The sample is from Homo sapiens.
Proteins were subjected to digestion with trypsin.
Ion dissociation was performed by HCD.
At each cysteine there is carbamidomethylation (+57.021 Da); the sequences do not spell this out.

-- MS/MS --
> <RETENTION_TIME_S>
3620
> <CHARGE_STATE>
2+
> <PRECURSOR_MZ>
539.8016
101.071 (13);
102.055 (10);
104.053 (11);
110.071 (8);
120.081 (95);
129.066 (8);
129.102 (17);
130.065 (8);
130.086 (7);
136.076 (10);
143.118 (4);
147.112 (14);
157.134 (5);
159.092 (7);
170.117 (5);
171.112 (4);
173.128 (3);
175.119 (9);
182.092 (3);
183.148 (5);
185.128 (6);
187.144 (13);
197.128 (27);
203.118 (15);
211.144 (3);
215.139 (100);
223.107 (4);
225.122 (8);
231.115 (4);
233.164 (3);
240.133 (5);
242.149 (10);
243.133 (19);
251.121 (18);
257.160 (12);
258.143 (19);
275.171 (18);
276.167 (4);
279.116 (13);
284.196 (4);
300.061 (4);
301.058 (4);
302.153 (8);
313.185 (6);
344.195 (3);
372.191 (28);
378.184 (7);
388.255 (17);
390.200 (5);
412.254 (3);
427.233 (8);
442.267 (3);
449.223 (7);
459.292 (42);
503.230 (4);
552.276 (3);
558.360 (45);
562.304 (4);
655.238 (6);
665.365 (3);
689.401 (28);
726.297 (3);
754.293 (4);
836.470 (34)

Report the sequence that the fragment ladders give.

Precursor m/z 539.8016 at 2+ works out to 1077.589 Da neutral mass.

y series, C-terminal residue first, counted from water plus a proton (19.018):
y1 147.112: +128.094 = K
y2 275.171: +128.059 = Q
y3 388.255: +113.084 = L/I
y4 459.292: +71.037 = A
y5 558.360: +99.068 = V
y6 689.401: +131.041 = M
y7 836.470: +147.069 = F
Step from the last y ion to MH+: 242.13 = possibly E + L/I, or K + N (order not shown)

b ladder (N-terminus first), start = proton (1.007):
b2 243.133: +242.126 = possibly E + L/I, or K + N (order not shown)
b3 390.200: +147.067 = F

So far the sequence reads [gap 242.126]FMVALQK, with masses in place of the unread parts. Each L may be isoleucine.

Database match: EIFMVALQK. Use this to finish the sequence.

The gap of 242.126 is EI, calculated 242.127.
The peptide's calculated mass is 1077.589 Da.

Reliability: almost certain, 99%
Fragment assignments:
m/z 101.071: immonium Q
m/z 102.055: a1
m/z 104.053: immonium M
m/z 120.081: immonium F
m/z 129.102: y1-H2O
m/z 130.086: y1-NH3
m/z 143.118: internal VA-CO
m/z 147.112: y1
m/z 157.134: internal AL-CO
m/z 171.112: internal VA
m/z 185.128: internal AL
m/z 215.139: a2
m/z 225.122: b2-H2O
m/z 231.115: internal MV
m/z 242.149: internal LQ
m/z 243.133: b2
m/z 251.121: internal FM-CO
m/z 257.160: y2-H2O
m/z 258.143: y2-NH3
m/z 275.171: y2
m/z 279.116: internal FM
m/z 284.196: internal VAL
m/z 302.153: internal MVA
m/z 313.185: internal ALQ
m/z 372.191: b3-H2O
m/z 378.184: internal FMV
m/z 388.255: y3
m/z 390.200: b3
m/z 412.254: internal VALQ
m/z 442.267: y4-NH3
m/z 449.223: internal FMVA
m/z 459.292: y4
m/z 503.230: b4-H2O
m/z 558.360: y5
m/z 689.401: y6
m/z 836.470: y7